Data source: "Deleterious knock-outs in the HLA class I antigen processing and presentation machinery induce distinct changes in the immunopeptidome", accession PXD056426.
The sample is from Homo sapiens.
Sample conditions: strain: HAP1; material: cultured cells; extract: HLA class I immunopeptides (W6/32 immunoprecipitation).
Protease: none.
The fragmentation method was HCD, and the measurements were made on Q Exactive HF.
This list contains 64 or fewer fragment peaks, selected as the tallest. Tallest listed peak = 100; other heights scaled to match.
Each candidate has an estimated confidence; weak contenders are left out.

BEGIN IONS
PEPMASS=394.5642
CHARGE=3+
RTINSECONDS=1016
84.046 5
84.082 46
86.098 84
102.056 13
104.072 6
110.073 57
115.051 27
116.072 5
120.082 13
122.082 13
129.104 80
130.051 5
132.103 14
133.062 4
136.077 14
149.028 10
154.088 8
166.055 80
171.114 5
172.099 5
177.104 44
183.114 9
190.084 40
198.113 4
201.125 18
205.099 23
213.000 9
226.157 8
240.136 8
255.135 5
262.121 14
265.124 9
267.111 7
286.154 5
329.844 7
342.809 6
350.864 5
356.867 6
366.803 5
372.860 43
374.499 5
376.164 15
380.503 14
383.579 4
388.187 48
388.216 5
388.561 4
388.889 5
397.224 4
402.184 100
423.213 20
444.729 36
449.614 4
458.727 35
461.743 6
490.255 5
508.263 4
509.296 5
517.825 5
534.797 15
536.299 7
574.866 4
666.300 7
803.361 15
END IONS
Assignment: REHLKEEKL
Confidence: 99%
Chemical formula: C51H88N16O16 | Calculated mass: 1180.6564 Da | Intensity explained: 24% | Organism: Homo sapiens | Measured neutral mass: 1180.671 Da | Order not fixed by the main ion series: R1-E2, K5-E6
Matched peaks: 86.098 is Imm-L/I, 110.073 is Imm-H, 84.082 is Imm-K-NH3, 423.213 is b3, 132.103 is y1, 102.056 is Imm-E, 536.299 is b4, 461.743 is b7 2+, 388.889 is prec-NH3 3+, 84.046 is Imm-E-H2O, 388.216 is b6-H2O 2+, 286.154 is b2, 388.561 is prec-H2O 3+, 397.224 is b6 2+